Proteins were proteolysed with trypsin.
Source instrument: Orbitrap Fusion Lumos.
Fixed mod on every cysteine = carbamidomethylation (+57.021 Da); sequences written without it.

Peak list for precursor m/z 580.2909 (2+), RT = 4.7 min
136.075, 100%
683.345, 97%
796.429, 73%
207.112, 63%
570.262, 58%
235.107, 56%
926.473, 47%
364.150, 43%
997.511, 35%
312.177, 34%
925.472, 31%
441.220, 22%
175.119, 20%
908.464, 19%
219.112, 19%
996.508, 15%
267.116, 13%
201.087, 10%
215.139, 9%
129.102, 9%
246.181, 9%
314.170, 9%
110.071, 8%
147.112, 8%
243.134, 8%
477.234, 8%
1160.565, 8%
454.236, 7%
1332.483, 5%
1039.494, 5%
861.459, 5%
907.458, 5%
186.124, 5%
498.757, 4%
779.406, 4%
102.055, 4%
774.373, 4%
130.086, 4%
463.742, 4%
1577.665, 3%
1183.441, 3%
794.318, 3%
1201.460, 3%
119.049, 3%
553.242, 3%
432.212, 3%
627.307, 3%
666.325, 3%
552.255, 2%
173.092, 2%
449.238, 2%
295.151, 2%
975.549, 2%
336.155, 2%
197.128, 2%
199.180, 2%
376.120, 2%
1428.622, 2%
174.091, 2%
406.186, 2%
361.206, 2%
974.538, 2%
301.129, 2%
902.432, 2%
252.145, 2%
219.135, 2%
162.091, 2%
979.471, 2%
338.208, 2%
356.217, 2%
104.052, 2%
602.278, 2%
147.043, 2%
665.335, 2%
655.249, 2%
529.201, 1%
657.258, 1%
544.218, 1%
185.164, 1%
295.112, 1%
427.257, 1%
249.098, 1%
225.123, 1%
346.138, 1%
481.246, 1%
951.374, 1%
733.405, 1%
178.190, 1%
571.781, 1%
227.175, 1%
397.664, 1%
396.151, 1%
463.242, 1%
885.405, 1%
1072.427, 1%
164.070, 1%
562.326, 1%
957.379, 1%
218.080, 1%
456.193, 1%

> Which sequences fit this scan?
YAELLEEHR
Chance of being right: 99%
Other possibilities: none

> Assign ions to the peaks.
136.075  imm(Y)
683.345  y5
796.429  y6
207.112  a2
570.262  y4
235.107  b2
364.150  b3
312.177  y2
925.472  y7
441.220  y3
175.119  y1
996.508  y8
201.087  int(AE)
215.139  int(EL-CO)
314.170  int(AEL)
110.071  imm(H)
243.134  int(EL)
477.234  b4
454.236  y7-H2O 2+
907.458  y7-H2O
498.757  y8 2+
779.406  y6-NH3
102.055  imm(E)
666.325  y5-NH3
552.255  y4-H2O
173.092  int(AE-CO)
449.238  a4
295.151  y2-NH3
336.155  a3
199.180  int(LL-CO)
338.208  int(ELL-H2O)
356.217  int(ELL)
665.335  y5-H2O
427.257  int(AELL)
225.123  int(EL-H2O)
346.138  b3-H2O
571.781  p-NH3 2+
227.175  int(LL)
396.151  int(EEH)
463.242  y7 2+
Likely also present: YMEDYHQFHEDVK (3+, m/z 580.92): y1 147.112, y2 246.181, b2 295.112, y3 361.206, y5 627.307, y6 774.373, y7 902.432, y8 1039.494, y12 1577.665